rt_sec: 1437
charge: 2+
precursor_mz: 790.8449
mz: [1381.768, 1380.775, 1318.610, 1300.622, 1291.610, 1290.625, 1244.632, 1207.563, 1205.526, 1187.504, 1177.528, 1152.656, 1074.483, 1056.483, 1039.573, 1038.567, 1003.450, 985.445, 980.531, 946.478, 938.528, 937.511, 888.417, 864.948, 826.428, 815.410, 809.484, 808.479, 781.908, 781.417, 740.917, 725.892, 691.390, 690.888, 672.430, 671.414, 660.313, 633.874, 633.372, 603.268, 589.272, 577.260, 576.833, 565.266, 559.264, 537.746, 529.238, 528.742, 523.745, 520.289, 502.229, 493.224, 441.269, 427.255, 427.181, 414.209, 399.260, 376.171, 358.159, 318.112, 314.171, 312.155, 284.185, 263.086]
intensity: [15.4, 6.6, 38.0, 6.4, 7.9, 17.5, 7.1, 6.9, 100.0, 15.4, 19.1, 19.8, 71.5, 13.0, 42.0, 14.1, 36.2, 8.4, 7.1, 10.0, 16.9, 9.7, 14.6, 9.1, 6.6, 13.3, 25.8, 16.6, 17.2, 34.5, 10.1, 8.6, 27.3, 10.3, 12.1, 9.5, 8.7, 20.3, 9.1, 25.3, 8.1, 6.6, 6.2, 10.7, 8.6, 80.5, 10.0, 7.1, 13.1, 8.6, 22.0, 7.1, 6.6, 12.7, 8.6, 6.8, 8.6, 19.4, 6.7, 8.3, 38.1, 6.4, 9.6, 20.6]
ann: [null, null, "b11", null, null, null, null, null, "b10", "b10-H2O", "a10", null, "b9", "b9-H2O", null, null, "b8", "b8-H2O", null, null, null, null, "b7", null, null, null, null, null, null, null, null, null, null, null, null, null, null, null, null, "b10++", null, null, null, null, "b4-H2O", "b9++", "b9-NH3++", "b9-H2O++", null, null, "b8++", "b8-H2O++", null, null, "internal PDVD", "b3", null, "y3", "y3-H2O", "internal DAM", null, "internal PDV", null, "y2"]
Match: EQRYPDVDAMLED
Match probability: 0.99
Mods: none; Calculated mass: 1579.6824 Da; Share of listed intensity explained: 50%; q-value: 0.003; Precursor neutral mass: 1579.675 Da; Specificity: one end was not made by the enzyme

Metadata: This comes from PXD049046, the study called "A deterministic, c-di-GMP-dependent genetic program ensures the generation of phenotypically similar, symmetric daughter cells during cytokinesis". Origin (species): Myxococcus xanthus. Sample details: material: cells; treatment: biotin 100 µM and cephalexin 35 µg/ml; time: 4 h; medium: 1% CTT liquid medium; extract: streptavidin enrichment of biotinylated proteins, on-bead tryptic digest. The protein sample was treated with trypsin for digestion. Precursors were fragmented using HCD; instrument: Orbitrap Exploris 480.